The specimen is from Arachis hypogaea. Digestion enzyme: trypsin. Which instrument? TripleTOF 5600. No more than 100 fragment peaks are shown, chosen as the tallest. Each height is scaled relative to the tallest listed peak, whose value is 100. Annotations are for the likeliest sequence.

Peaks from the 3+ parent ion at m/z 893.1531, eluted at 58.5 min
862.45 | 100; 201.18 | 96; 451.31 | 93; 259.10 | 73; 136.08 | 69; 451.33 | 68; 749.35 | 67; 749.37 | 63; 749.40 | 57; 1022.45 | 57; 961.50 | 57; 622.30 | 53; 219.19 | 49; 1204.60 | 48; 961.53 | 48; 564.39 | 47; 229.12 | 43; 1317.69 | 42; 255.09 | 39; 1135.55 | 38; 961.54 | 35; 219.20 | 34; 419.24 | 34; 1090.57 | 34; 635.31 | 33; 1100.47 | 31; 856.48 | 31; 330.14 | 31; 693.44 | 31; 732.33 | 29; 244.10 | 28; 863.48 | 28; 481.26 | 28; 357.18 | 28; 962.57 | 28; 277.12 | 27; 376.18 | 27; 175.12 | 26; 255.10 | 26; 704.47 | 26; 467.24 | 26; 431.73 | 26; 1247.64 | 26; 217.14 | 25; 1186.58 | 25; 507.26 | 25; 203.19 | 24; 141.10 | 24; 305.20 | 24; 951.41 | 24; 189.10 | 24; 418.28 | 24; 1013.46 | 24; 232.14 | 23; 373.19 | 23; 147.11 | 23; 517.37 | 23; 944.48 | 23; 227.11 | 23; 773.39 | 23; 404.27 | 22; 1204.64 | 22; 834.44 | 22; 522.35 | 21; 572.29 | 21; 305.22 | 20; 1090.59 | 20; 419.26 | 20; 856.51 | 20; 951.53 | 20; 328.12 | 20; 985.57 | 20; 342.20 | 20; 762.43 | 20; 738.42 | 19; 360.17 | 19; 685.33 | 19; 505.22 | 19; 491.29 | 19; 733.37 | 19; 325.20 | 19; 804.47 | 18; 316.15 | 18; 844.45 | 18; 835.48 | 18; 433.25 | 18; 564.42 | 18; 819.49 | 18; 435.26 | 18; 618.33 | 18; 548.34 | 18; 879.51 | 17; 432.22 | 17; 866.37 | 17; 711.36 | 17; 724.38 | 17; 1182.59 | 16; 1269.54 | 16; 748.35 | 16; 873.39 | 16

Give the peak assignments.
136.08 Y immonium, 342.20 LVE internal, 419.26 b1, 451.31 y1, 564.39 y2, 693.44 y3, 749.37 b4, 844.45 b5-H2O, 856.51 y4, 862.45 b5, 944.48 b6-NH3, 961.53 b6, 985.57 y5, 1090.57 b7, 1186.58 b8-H2O, 1204.60 b8, 1247.64 y7, 1317.69 b9

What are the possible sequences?
[iTRAQ8plex]-NTDNLVENLLDFEYELK[iTRAQ8plex]
Probability: 99%

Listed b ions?
b1, b4, b5, b6, b7, b8 and b9.

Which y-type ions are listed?
y1, y2, y3, y4, y5 and y7.

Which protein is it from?
mRNA-decapping enzyme-like protein (Ahy_A06g028295, A0A445CQR8), residues 84 to 100; number of other genes with the same peptide: 1.

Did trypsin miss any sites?
None present.